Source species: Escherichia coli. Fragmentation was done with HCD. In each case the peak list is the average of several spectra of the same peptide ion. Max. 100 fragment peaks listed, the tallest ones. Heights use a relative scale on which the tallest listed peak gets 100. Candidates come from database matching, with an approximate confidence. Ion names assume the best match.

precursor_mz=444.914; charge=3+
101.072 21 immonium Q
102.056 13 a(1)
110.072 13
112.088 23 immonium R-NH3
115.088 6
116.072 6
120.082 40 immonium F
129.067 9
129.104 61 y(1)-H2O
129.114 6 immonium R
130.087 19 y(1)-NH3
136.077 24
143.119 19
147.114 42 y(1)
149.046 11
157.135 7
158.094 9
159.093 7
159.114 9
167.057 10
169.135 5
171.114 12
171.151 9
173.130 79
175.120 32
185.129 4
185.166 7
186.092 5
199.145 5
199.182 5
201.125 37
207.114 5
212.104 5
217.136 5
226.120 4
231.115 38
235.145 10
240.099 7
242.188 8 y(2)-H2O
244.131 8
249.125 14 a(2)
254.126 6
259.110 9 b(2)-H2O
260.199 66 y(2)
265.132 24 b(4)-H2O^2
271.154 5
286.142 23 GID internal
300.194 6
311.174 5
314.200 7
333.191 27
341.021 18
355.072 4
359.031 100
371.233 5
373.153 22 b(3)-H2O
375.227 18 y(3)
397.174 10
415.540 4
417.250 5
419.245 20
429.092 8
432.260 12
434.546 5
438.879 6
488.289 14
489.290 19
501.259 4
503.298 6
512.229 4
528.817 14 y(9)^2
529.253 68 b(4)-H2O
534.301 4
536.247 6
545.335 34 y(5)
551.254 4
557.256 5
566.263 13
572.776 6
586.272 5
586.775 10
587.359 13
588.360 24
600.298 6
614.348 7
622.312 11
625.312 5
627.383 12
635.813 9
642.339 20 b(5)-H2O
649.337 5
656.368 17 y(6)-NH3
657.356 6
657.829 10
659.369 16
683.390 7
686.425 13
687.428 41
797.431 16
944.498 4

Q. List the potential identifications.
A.
1. EFNRLQGIDLK - 99%

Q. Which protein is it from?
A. tRNA/tmRNA (uracil-C(5))-methyltransferase (trmA, P23003), residues 279 to 289.

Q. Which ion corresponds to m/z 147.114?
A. At m/z 147.114 the ion is y(1), which denotes the last residue (K), charge 1+.

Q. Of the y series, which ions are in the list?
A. y1, y2, y3, y5 and y9.